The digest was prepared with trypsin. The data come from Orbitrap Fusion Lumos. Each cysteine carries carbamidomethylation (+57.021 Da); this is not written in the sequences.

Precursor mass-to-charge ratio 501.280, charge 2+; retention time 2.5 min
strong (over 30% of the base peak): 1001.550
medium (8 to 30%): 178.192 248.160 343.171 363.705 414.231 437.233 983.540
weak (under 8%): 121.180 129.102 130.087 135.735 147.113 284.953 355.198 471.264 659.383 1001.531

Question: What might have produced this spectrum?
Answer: RADKPWTK
ID confidence: confident

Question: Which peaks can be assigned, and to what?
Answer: 1001.550 is precursor | 343.171 is b3 | 248.160 is y2 | 471.264 is b4 | 129.102 is y1-H2O | 659.383 is y5 | 130.087 is y1-NH3 | 147.113 is y1

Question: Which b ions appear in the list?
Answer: b3 and b4.

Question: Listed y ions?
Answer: y1, y2 and y5.

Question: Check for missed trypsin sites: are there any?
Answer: After R1; 1 in total.

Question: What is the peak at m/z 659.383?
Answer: Identity of m/z 659.383: y5 - the last 5 residues (KPWTK), charge 1+.